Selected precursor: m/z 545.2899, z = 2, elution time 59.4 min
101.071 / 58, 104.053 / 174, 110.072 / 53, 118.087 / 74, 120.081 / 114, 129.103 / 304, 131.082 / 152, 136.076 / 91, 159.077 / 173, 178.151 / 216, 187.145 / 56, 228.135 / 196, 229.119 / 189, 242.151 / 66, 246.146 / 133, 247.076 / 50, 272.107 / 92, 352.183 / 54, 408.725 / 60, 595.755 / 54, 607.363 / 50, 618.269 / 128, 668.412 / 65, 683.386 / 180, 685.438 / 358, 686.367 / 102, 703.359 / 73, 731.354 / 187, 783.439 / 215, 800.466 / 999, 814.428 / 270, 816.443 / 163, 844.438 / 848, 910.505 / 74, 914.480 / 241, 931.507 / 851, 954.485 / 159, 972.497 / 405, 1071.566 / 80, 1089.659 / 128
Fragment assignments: 118.087 [y1], 246.146 [y2], 685.438 [y6], 800.466 [y7], 931.507 [y8], 159.077 [b2], 618.269 [b6], 731.354 [b7], 844.438 [b8], 972.497 [b9], 228.135 [y2-H2O], 229.119 [y2-NH3], 668.412 [y6-NH3], 783.439 [y7-NH3], 914.480 [y8-NH3], 272.107 [b3-H2O], 954.485 [b9-H2O], 131.082 [a2], 703.359 [a7], 816.443 [a8], 242.151 [int(LQ)], 247.076 [int(MD)], 101.071 [imm(Q)], 104.053 [imm(M)]
Best match: GTMDGRILQV
Match confidence: 99%
Molecular formula: C45H80N14O15S | Theoretical neutral mass: 1088.5648 Da | Measured neutral mass: 1088.565 Da

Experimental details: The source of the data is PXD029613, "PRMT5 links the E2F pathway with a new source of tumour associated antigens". The sample was taken from Homo sapiens. The sample: strain: HCT116; material: colon cancer cells. Digestion enzyme: none used. The instrument in this experiment was Orbitrap Fusion Lumos.